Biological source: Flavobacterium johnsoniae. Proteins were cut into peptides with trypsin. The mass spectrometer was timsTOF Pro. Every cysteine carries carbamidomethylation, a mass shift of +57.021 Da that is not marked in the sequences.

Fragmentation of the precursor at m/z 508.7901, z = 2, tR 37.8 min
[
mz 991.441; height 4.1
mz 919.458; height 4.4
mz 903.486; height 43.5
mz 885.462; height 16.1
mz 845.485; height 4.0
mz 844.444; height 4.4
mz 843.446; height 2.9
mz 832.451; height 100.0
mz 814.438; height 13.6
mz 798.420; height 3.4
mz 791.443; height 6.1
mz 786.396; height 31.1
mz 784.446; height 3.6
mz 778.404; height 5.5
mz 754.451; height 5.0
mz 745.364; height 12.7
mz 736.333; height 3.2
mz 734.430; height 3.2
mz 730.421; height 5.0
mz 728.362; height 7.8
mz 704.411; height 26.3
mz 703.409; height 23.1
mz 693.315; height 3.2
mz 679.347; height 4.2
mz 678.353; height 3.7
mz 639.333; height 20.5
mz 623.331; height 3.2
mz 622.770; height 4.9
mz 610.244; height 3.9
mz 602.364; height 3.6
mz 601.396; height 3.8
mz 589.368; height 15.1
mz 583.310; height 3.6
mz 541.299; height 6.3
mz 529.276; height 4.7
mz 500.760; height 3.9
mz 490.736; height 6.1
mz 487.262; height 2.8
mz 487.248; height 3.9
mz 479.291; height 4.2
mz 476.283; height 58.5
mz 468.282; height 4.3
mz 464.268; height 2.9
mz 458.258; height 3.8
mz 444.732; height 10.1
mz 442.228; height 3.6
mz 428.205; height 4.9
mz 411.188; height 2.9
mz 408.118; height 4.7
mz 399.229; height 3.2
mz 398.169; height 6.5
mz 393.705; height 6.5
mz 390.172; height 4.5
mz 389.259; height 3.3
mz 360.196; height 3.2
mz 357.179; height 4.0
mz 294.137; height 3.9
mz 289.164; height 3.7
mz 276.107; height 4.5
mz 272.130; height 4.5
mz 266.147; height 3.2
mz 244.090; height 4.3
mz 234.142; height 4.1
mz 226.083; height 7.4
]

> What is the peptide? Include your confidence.
LAENLSITR (99%)

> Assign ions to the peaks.
226.083 (internal EN-H2O), 244.090 (internal EN), 357.179 (internal ENL), 411.188 (b4-NH3), 476.283 (y4), 541.299 (b5), 589.368 (y5), 703.409 (y6), 814.438 (y7-H2O), 832.451 (y7), 903.486 (y8)

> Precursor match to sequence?
The error is -0.6 ppm, given a calculated m/z of 508.7904.

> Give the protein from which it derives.
XRE family transcriptional regulator (BKM63_10985, A0A1J7C9A1), residues 22 to 30 (shared; other genes: 1).

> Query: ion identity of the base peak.
The signal at m/z 832.451 corresponds to y7, namely the last 7 residues (ENLSITR), charge 1+.

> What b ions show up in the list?
b5.